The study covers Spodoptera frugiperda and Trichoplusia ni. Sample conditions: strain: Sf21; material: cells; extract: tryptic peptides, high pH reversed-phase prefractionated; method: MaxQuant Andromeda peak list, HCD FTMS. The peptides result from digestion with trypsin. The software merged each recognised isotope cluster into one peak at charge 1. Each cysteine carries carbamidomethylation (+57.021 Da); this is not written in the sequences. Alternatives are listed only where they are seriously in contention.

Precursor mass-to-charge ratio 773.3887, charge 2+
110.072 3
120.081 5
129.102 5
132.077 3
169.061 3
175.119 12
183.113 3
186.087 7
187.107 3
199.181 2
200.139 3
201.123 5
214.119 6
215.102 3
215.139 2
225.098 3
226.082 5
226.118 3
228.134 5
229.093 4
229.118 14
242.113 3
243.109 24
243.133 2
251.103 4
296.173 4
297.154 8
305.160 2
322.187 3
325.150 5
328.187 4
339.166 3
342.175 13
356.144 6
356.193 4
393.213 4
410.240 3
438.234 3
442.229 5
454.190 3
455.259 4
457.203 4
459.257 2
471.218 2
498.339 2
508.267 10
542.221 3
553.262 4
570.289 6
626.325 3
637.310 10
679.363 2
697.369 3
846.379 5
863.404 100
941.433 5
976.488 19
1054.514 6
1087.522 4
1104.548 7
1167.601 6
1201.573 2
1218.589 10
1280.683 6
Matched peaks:
imm(F)	120.08
y1	175.12
int(DV-CO)	187.11
a2	201.12
int(VN)	214.12
int(DV)	215.10
b2	229.12
int(NQ)	243.11
y2-NH3	305.16
y2	322.19
b3	328.19
int(VNQ)	342.18
int(PEE)	356.14
int(NQI)	356.19
b4	442.23
int(VNQI)	455.26
int(DVNQ)	457.20
y3	508.27
int(PEEW)	542.22
b5-NH3	553.26
b5	570.29
y4	637.31
y6-NH3	846.38
y6	863.40
y7	976.49
y8-NH3	1087.52
y8	1104.55
y9-NH3	1201.57
y9	1218.59
Best candidate: LDVNQIPEEWFR
Confidence in the match: 0.99
Could also be: none
PTMs: none
Elemental formula: C71H104N18O21
Theoretical neutral mass: 1544.7623 Da
Mass error: +0.3 ppm
Matched intensity: 70%
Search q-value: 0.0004
Stretches of unproven order: L1-D2, P7-E8